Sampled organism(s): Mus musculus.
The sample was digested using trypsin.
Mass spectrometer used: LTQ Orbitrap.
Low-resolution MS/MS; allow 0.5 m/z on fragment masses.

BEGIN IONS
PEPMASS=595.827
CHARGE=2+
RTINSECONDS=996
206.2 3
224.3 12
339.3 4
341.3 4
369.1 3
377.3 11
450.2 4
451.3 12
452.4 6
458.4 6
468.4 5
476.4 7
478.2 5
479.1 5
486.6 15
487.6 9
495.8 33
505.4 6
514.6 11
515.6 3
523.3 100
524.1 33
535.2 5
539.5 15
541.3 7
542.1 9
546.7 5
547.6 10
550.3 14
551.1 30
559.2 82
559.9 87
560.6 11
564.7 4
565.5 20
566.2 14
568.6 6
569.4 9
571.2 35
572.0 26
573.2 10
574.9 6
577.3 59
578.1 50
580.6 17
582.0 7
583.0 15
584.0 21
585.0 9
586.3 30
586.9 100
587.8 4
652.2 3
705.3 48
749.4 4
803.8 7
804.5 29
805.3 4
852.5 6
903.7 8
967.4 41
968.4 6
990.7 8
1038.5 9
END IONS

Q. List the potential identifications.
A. LSSVVTQHDAK(+6) - confident

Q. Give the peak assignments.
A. 206.2 y2-H2O | 224.3 y2 | 339.3 y3 | 369.1 b4-H2O | 468.4 b5-H2O | 495.8 y9++ | 539.5 y10++ | 569.4 b6-H2O | 586.3 y5-H2O | 586.9 prec-H2O++ | 705.3 y6 | 804.5 y7 | 805.3 y7 isotope | 852.5 b8 | 903.7 y8 | 967.4 b9 | 968.4 b9 isotope | 990.7 y9 | 1038.5 b10

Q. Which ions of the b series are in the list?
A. b8, b9 and b10.